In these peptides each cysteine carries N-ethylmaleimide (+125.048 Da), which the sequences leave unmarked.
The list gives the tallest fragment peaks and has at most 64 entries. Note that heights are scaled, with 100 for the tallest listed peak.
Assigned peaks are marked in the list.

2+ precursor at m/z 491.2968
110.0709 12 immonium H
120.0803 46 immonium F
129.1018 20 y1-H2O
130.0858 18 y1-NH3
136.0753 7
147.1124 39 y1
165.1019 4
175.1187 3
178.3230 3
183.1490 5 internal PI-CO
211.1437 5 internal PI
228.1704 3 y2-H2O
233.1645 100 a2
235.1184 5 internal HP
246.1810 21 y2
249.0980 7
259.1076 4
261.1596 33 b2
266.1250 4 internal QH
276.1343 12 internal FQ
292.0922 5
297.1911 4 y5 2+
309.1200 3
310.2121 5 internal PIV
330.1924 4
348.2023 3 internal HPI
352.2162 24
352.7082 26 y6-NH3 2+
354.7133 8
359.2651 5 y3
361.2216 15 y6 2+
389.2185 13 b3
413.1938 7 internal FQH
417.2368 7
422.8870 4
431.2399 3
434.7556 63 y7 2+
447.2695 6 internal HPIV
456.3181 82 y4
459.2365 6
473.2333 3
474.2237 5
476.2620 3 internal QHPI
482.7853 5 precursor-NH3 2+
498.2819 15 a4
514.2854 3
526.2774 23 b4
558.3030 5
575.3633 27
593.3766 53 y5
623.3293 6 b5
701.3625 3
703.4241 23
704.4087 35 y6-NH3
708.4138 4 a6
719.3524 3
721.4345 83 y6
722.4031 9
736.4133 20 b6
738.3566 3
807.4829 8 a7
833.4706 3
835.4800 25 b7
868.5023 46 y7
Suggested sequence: LFQHPIVK
Confidence: very strong
Modifications: none
Elemental formula: C48H76N12O10
Theoretical neutral mass: 980.5807 Da
Precursor error: -1.7 ppm
Cleavages seen: 7 of 7
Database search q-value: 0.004
Order not fixed by the main ion series: none

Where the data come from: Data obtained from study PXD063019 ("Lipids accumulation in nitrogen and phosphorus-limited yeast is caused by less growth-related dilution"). Species listed for the study: Yarrowia lipolytica and Rhodotorula toruloides. The enzyme used for digestion was trypsin. Spectra were acquired by HCD fragmentation.